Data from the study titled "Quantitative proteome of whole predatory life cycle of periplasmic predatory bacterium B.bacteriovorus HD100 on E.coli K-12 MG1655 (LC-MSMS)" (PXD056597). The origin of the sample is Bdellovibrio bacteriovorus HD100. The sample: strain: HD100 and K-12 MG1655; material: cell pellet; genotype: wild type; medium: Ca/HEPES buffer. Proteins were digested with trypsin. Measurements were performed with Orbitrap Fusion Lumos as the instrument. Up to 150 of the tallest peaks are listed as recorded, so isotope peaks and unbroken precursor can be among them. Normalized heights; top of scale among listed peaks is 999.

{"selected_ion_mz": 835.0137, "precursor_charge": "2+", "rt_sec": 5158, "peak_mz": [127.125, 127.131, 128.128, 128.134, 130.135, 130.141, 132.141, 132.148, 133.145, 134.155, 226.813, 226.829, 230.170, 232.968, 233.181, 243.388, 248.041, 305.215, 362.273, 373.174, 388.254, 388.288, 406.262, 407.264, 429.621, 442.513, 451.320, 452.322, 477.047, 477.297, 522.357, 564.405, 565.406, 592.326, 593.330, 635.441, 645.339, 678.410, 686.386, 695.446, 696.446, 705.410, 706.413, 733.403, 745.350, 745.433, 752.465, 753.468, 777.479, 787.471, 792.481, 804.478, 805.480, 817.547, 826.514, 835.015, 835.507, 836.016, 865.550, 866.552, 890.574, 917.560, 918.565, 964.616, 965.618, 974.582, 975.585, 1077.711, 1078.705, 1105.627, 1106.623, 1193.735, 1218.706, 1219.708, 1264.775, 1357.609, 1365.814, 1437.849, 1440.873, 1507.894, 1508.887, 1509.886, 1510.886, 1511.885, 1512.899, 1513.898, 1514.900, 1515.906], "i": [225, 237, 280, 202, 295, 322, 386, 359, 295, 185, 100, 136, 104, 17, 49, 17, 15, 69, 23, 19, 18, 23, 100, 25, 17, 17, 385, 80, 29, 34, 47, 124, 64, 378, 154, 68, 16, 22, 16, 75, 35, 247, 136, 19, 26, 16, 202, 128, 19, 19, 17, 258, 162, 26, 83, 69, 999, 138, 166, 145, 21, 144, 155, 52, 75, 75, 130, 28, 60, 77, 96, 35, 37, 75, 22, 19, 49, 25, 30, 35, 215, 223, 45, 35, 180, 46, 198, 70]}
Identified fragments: 451.32 y1, 564.41 y2, 695.45 y3, 752.47 y4, 865.55 y5, 964.62 y6, 1077.71 y7, 406.26 b1, 477.30 b2, 592.33 b3, 705.41 b4, 804.48 b5, 917.56 b6, 974.58 b7, 1105.63 b8, 1218.71 b9, 835.02 precursor^2, 305.22 tag ion, 127.13 tag reporter, 127.13 tag reporter, 128.13 tag reporter, 128.13 tag reporter, 130.14 tag reporter, 130.14 tag reporter, 132.14 tag reporter, 132.15 tag reporter, 133.15 tag reporter, 134.16 tag reporter, 407.26 b1 iso1, 452.32 y1 iso1, 565.41 y2 iso1, 593.33 b3 iso1, 696.45 y3 iso1, 706.41 b4 iso1, 753.47 y4 iso1, 805.48 b5 iso1, 866.55 y5 iso1, 918.57 b6 iso1, 1106.62 b8 iso1
Proposed sequence: [TMTpro]-TADIVLGMIK[TMTpro] [0.99]
Molecular formula: C63[13C]14H135N13[15N]4O20S | Share of listed intensity explained: 64% | Cleavages seen: 9 of 9 | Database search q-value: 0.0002 | Taxon: Bdellovibrio bacteriovorus | Precursor neutral mass: 1668.013 Da